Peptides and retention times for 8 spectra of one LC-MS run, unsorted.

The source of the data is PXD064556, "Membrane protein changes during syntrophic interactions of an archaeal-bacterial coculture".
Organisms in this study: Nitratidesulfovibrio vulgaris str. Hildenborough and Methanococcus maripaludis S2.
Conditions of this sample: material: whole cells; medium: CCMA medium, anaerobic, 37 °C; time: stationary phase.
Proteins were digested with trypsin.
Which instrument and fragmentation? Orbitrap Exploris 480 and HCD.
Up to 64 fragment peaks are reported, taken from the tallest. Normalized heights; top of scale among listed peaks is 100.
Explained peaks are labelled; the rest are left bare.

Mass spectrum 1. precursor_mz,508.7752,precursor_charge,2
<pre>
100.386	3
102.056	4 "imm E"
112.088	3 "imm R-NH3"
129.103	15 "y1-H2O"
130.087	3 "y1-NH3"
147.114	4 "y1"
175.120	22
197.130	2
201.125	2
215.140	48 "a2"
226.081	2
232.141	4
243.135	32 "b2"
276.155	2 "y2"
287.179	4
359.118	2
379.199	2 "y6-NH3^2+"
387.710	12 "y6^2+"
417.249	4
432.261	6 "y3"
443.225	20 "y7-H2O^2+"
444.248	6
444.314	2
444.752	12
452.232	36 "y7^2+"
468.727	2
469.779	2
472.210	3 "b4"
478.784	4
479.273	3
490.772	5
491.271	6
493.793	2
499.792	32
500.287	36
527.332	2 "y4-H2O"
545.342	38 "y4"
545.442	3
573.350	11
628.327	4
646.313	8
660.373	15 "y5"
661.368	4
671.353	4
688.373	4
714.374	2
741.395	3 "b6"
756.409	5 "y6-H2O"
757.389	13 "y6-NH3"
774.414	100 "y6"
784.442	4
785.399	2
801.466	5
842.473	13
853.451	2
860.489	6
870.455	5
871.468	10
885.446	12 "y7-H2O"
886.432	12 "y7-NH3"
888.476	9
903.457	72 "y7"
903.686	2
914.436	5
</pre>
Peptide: IENDLREK - very high
Apparently also in the isolation window: KSLDEIRR [z=2] - 175.12 [y1], 444.25 [b4], 573.35 [y4], 688.37 [y5], 801.47 [y6], 842.47 [b7]
Retention time: 8.3 min

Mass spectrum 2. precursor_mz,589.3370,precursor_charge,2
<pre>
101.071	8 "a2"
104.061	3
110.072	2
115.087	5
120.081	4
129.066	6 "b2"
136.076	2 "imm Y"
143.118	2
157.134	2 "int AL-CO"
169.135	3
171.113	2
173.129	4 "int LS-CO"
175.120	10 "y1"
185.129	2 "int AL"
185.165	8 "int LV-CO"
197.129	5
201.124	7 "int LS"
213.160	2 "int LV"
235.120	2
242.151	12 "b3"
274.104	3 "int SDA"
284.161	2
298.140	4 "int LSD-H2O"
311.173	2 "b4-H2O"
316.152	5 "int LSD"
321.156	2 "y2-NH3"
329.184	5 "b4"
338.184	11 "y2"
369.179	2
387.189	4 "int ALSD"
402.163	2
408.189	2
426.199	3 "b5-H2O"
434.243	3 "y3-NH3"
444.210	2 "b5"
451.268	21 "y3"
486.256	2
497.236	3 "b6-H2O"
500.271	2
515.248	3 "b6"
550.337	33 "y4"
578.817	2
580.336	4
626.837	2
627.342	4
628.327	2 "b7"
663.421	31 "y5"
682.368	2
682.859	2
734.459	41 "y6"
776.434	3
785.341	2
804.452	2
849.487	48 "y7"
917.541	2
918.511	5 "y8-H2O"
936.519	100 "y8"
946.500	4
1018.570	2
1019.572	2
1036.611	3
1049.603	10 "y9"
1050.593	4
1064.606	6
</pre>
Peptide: GALSDALVLYR - very high
Retention time: 33.4 min

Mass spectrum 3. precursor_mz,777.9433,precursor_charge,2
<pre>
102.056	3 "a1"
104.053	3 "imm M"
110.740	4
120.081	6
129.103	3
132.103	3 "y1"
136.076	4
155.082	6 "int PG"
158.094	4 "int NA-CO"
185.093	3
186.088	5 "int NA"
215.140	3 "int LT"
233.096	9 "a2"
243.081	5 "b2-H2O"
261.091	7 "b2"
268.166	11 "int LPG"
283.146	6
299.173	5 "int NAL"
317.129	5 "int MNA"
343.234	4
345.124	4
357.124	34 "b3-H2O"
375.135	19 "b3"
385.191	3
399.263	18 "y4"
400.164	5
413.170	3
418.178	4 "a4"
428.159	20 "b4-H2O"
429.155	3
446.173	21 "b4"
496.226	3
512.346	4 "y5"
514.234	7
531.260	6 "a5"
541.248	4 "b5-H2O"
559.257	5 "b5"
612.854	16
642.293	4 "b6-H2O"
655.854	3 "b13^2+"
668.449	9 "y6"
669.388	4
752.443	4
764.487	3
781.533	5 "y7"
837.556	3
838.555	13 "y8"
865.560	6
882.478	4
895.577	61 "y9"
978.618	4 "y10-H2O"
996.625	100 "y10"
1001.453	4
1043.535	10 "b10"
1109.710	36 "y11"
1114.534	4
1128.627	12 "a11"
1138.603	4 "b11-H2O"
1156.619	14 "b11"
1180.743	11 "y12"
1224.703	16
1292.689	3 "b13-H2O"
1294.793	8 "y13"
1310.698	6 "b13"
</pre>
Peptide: EMNALTGGLRLPGII - very high
Retention time: 43.7 min

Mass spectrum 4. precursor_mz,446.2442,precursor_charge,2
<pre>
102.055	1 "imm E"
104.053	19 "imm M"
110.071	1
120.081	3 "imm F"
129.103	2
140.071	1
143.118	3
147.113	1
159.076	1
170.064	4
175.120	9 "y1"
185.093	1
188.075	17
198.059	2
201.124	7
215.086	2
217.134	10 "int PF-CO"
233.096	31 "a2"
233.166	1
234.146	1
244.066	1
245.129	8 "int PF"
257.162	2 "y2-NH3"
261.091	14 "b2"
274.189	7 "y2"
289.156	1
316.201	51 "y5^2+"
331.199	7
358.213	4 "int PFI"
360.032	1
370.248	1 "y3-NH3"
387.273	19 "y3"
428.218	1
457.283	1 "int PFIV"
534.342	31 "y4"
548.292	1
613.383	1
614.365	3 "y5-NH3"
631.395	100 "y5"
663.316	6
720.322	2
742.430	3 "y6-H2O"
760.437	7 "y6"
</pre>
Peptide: MEPFIVR - very high
Retention time: 26.5 min

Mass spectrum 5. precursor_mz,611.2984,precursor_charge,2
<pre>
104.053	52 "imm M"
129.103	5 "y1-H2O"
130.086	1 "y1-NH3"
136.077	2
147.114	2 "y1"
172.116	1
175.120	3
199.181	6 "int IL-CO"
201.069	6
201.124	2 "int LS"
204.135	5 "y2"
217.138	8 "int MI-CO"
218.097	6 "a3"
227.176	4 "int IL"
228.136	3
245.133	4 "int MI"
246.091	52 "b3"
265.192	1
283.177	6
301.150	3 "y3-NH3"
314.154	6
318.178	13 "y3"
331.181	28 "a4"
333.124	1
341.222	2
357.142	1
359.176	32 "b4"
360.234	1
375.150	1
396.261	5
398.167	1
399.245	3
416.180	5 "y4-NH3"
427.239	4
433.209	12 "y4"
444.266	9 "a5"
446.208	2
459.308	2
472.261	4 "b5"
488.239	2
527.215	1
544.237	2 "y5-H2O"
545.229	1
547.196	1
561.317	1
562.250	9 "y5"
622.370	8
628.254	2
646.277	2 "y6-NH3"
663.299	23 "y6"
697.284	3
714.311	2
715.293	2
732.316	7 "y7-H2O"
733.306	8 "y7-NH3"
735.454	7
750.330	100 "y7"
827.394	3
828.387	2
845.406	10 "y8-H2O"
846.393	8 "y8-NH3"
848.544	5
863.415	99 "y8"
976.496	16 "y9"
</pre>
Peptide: GGMILSTEDNGK - very high
Apparently also in the isolation window: TGSELIYVGKR [z=2] - 175.12 [y1], 360.23 [y3], 375.15 [b4], 459.31 [y4], 488.24 [b5], 622.37 [y5], 735.45 [y6], 848.54 [y7]
Retention time: 17.4 min

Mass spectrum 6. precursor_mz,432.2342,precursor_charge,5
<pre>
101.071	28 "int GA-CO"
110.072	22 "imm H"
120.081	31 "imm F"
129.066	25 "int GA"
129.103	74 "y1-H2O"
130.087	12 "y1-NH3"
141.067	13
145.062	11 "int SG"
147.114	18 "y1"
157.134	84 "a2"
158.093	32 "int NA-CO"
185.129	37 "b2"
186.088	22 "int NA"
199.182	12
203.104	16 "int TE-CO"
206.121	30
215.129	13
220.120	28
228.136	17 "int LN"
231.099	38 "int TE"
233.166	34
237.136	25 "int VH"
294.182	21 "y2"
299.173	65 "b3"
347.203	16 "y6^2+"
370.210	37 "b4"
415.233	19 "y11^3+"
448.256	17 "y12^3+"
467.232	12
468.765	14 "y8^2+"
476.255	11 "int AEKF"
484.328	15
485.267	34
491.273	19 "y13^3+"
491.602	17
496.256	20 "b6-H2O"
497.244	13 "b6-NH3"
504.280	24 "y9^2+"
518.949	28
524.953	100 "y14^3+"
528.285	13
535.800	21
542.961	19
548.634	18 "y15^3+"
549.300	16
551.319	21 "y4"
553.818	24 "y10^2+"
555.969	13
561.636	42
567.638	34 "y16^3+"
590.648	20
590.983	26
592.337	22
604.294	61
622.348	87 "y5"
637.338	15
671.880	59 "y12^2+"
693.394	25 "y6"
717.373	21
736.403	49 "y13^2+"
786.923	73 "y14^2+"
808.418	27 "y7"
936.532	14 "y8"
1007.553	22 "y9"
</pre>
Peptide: ALNASGATEVHVAKDAAEKFK - very high
Retention time: 20.6 min

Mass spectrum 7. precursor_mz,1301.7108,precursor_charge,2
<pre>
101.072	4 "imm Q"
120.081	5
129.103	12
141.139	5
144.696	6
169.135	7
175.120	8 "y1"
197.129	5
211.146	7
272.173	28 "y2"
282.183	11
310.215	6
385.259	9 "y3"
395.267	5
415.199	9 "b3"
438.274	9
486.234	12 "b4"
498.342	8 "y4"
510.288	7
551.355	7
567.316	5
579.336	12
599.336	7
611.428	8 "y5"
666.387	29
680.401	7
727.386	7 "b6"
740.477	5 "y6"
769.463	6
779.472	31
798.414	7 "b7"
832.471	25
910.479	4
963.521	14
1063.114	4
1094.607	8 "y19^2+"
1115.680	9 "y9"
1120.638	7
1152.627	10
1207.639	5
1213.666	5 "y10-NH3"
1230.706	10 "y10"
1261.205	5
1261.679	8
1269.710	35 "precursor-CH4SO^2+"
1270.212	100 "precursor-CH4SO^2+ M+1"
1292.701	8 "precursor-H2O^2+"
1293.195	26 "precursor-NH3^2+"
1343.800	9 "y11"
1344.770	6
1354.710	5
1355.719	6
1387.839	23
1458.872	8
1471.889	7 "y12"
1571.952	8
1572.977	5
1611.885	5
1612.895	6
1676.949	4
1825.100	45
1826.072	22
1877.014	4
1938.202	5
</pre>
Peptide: LWDALQAEGM[Oxidation]KLDYVIEILLPR - very high
Retention time: 56.3 min

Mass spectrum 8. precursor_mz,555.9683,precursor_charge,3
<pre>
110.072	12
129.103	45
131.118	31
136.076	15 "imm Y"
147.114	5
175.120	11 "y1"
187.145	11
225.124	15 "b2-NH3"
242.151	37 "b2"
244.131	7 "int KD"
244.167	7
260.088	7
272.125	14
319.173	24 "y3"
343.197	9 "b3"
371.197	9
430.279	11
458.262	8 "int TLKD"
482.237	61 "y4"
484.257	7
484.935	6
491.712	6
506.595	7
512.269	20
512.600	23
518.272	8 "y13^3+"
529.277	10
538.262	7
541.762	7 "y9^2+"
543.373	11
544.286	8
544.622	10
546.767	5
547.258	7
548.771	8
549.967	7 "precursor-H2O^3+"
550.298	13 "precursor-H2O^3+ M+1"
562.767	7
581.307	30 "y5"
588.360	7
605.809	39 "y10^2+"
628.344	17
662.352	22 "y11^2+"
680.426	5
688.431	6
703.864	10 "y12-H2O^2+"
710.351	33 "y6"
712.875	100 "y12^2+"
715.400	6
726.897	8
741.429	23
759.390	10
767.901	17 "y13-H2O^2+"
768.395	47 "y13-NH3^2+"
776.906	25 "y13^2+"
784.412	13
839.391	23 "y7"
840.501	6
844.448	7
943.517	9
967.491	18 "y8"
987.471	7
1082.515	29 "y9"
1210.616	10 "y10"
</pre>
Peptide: IQTLKDKEEVYGSR - very high
Retention time: 12.0 min